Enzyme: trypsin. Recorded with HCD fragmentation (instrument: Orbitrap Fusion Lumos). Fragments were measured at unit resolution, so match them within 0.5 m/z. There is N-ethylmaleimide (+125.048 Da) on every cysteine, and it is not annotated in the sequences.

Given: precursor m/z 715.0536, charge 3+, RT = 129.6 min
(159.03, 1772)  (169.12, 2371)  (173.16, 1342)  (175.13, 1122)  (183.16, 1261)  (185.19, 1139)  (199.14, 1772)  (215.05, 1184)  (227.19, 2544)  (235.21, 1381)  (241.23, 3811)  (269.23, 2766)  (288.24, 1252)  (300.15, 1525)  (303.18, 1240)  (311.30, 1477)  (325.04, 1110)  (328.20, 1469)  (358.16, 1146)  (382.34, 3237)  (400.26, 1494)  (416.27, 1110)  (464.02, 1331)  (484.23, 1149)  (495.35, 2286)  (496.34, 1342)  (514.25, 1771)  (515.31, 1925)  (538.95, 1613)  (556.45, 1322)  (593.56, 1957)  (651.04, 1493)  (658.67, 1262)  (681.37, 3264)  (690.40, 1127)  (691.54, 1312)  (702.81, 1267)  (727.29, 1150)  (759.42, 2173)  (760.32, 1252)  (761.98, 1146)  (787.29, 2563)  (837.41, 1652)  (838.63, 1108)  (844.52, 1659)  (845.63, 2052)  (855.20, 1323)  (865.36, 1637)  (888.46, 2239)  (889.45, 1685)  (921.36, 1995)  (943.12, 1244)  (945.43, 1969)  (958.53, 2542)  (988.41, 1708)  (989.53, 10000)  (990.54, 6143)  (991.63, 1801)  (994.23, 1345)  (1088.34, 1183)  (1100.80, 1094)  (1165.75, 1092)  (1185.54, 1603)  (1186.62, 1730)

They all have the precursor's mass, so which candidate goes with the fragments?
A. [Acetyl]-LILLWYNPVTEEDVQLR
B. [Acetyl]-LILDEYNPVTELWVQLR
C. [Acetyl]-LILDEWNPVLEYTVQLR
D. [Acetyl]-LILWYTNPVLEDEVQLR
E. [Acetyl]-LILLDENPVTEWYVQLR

A

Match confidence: 85%
Explained peaks: 175.13: y1+ | 288.24: y2+ | 416.27: y3+ | 515.31: y4+ | 759.42: y6+ | 888.46: y7+ | 989.53: y8+ | 1185.54: y10+ | 593.56: y10++ | 269.23: b2+ | 382.34: b3+ | 681.37: b5+ | 844.52: b6+ | 958.53: b7+ | 241.23: a2+ | 495.35: b4+ or y8++ | 159.03: W immonium | 760.32: y6+ iso1 | 990.54: y8+ iso1